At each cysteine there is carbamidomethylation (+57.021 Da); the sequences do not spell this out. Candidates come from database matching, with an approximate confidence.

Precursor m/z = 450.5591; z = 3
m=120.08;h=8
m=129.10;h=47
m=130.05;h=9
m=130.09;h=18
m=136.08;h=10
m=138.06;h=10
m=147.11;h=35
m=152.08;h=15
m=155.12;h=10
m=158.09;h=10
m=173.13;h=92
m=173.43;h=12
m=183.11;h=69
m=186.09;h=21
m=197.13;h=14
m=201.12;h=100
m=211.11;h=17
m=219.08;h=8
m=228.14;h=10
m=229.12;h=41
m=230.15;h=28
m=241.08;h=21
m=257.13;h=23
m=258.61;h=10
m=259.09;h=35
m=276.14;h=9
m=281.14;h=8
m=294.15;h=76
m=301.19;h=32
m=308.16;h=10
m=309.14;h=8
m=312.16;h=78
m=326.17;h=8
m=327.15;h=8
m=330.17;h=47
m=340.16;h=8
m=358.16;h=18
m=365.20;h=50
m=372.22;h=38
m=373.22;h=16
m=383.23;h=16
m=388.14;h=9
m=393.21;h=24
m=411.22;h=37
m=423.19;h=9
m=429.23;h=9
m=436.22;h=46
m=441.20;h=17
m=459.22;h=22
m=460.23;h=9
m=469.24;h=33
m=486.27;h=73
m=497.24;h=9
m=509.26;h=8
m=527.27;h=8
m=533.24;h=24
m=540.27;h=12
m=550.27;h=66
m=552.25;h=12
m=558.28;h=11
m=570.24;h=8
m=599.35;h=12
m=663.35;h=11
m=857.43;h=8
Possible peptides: {"EVTVEEINAAM(ox)K": 0.99}
PTMs: oxidation on M11 | Molecular formula: C56H96N14O22S | Intensity explained: 57% | Bond coverage: 9 of 11 | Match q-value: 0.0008 | Source protein: Glyceraldehyde-3-phosphate dehydrogenase (gap, D5RAR0) | Protein positions: 252-263 | Species: Fusobacterium nucleatum | Order not fixed by the main ion series: E1-V2
Fragment matches:
m=120.08;h=8 unassigned
m=129.10;h=47 y1-H2O
m=130.05;h=9 unassigned
m=130.09;h=18 y1-NH3
m=136.08;h=10 unassigned
m=138.06;h=10 unassigned
m=147.11;h=35 y1
m=152.08;h=15 unassigned
m=155.12;h=10 unassigned
m=158.09;h=10 unassigned
m=173.13;h=92 unassigned
m=173.43;h=12 unassigned
m=183.11;h=69 unassigned
m=186.09;h=21 unassigned
m=197.13;h=14 unassigned
m=201.12;h=100 a2
m=211.11;h=17 b2-H2O
m=219.08;h=8 unassigned
m=228.14;h=10 unassigned
m=229.12;h=41 b2
m=230.15;h=28 y2-CH4SO
m=241.08;h=21 unassigned
m=257.13;h=23 internal NAA
m=258.61;h=10 unassigned
m=259.09;h=35 unassigned
m=276.14;h=9 y2-H2O
m=281.14;h=8 unassigned
m=294.15;h=76 y2
m=301.19;h=32 y3-CH4SO
m=308.16;h=10 unassigned
m=309.14;h=8 unassigned
m=312.16;h=78 b3-H2O
m=326.17;h=8 unassigned
m=327.15;h=8 unassigned
m=330.17;h=47 b3
m=340.16;h=8 unassigned
m=358.16;h=18 internal VEE
m=365.20;h=50 unassigned
m=372.22;h=38 y4-CH4SO
m=373.22;h=16 unassigned
m=383.23;h=16 unassigned
m=388.14;h=9 unassigned
m=393.21;h=24 unassigned
m=411.22;h=37 b4-H2O
m=423.19;h=9 unassigned
m=429.23;h=9 b4
m=436.22;h=46 y4
m=441.20;h=17 unassigned
m=459.22;h=22 unassigned
m=460.23;h=9 unassigned
m=469.24;h=33 unassigned
m=486.27;h=73 y5-CH4SO
m=497.24;h=9 unassigned
m=509.26;h=8 unassigned
m=527.27;h=8 unassigned
m=533.24;h=24 y5-NH3
m=540.27;h=12 b5-H2O
m=550.27;h=66 y5
m=552.25;h=12 unassigned
m=558.28;h=11 b5
m=570.24;h=8 unassigned
m=599.35;h=12 y6-CH4SO
m=663.35;h=11 y6
m=857.43;h=8 unassigned

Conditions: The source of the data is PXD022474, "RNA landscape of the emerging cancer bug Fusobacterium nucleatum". Biological source: Fusobacterium nucleatum subsp. nucleatum ATCC 23726. Sample details: strain: ATCC 23726. Digested with trypsin. Recorded with HCD fragmentation (instrument: Orbitrap Fusion).